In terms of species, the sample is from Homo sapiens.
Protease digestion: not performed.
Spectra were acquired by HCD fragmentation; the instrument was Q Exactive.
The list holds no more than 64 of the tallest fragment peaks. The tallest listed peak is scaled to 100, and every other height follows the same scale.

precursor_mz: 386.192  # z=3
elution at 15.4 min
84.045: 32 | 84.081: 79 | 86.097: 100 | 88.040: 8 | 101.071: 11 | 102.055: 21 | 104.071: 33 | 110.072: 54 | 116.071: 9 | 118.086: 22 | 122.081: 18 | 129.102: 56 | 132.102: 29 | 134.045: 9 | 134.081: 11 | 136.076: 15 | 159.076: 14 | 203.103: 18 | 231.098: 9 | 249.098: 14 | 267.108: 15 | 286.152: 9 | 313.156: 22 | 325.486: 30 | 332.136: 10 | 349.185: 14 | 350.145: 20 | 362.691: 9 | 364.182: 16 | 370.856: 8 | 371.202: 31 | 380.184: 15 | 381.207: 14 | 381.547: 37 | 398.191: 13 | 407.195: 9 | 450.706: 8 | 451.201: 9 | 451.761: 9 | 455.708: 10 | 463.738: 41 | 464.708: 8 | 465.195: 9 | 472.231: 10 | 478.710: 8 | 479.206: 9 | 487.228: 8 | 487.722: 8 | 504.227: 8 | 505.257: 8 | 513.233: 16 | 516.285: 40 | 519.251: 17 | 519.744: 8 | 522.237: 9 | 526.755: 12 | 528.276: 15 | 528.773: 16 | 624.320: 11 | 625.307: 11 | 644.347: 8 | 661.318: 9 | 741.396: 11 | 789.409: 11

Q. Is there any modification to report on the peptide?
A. No, nothing to report.

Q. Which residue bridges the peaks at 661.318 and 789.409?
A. The match is lysine (K): gap 128.091, residue mass 128.095.

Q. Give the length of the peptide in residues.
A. 9 residues.

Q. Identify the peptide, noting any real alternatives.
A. TEHKDREEL
Probability correct: 0.99
Could also be: none close

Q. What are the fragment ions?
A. 132.102 is y1, 661.318 is y5, 789.409 is y6, 463.738 is y7^2+, 231.098 is b2, 513.233 is b8^2+, 528.276 is y4-H2O, 519.251 is y8-H2O^2+, 519.744 is y8-NH3^2+, 350.145 is b3-H2O, 504.227 is b8-H2O^2+, 203.103 is a2, 380.184 is p-H2O^3+, 84.045 is imm E-H2O, 84.081 is imm K-NH3, 86.097 is imm L/I, 88.040 is imm D, 102.055 is imm E, 110.072 is imm H

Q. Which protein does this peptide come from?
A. Glutamate-rich protein 3 (ERICH3, Q5RHP9), residues 1188 to 1196.

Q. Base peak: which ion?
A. At m/z 86.097 the ion is imm L/I, which denotes the immonium ion of leucine or isoleucine.